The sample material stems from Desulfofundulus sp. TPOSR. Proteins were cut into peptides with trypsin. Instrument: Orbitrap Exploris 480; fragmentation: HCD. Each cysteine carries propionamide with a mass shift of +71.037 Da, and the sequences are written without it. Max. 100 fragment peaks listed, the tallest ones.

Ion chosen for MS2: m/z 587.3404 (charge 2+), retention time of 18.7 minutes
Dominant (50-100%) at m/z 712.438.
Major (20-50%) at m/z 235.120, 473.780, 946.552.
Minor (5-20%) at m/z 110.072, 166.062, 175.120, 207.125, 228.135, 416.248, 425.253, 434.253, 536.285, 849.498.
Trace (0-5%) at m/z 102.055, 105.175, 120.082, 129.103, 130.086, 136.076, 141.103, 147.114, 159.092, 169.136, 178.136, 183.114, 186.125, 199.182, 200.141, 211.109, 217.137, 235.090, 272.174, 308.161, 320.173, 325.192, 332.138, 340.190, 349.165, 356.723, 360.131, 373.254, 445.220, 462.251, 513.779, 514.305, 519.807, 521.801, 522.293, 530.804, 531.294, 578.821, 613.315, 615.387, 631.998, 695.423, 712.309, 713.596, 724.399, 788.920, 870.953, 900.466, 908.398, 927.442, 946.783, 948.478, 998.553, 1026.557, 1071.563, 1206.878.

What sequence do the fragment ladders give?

Since the precursor at m/z 587.3404 has charge 2+, its neutral mass is 1172.666 Da.

The y ladder begins at 19.018 (water plus a proton) and is read from the C-terminus:
y1 175.120: +156.102 = R
y3 373.254: +198.134 = perhaps V + V
y5 615.387: +242.133 = a gap consistent with E + L/I, or K + N
y6 712.438: +97.051 = P
y7 849.498: +137.060 = H
y8 946.552: +97.054 = P
Step from the last y ion to MH+: 227.12 = a gap consistent with A + R, or L/I + N, or Q + V

b series (read from the N-terminus; start 1.007, a proton):
b2 228.135: +227.128 = a gap consistent with A + R, or L/I + N, or Q + V
b3 325.192: +97.057 = P
b4 462.251: +137.059 = H

These steps get as far as [227.128]PHP[242.133][198.134]R, leaving the gaps open.

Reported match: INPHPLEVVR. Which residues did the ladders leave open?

227.128 Da is IN, whose residues add up to 227.127.
242.133 Da is LE, whose residues add up to 242.127.
198.134 Da is VV, whose residues add up to 198.137.
Whole peptide: calculated 1172.667 Da, measured 1172.666.

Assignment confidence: 0.90
Assignments: 102.055 (immonium E), 110.072 (immonium H), 175.120 (y1), 200.141 (a2), 207.125 (int. PH-CO), 211.109 (b2-NH3), 228.135 (b2), 235.120 (int. PH), 308.161 (b3-NH3), 325.192 (b3), 340.190 (int. PLE), 349.165 (int. NPH), 356.723 (y6^2), 373.254 (y3), 416.248 (y7-H2O^2), 425.253 (y7^2), 434.253 (a4), 445.220 (b4-NH3), 462.251 (b4), 473.780 (y8^2), 521.801 (y9-H2O^2), 522.293 (y9-NH3^2), 530.804 (y9^2), 615.387 (y5), 712.438 (y6), 849.498 (y7), 946.552 (y8)